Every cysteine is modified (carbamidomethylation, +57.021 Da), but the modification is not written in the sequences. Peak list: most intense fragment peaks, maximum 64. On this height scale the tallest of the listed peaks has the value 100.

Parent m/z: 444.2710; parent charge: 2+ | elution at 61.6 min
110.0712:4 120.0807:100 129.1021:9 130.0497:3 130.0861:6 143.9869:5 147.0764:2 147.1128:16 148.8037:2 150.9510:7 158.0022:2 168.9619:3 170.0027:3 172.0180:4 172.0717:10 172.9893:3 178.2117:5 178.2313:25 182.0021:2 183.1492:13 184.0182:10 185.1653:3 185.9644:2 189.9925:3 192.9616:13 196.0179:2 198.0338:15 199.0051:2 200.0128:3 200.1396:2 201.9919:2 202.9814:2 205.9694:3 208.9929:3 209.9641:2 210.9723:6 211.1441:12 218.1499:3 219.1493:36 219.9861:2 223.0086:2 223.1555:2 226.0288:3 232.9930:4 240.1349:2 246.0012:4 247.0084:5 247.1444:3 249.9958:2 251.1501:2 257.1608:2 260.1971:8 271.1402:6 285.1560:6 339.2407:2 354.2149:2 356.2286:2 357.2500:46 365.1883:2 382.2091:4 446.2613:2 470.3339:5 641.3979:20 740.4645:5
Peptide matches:
  FVGNLPLK | 99%
Molecular formula: C43H70N10O10
Theoretical neutral mass: 886.5276 Da
Error: -0.2 ppm
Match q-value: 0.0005
Measured neutral mass: 886.527 Da
Fragment assignments: 120.0807 is immonium F | 129.1021 is y1-H2O | 130.0861 is y1-NH3 | 147.1128 is y1 | 172.0717 is int. GN | 183.1492 is int. LP-CO | 211.1441 is int. LP | 219.1493 is a2 | 247.1444 is b2 | 260.1971 is y2 | 271.1402 is int. VGN | 285.1560 is int. GNL | 339.2407 is y3-H2O | 357.2500 is y3 | 382.2091 is int. GNLP | 470.3339 is y4 | 641.3979 is y6 | 740.4645 is y7

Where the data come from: The sample derives from Arabidopsis thaliana. Recorded for this sample: strain: Col-0; method: IP-MS, 140 min gradient, Orbitrap. Protease for the digest: trypsin. Note that fragmentation was by HCD.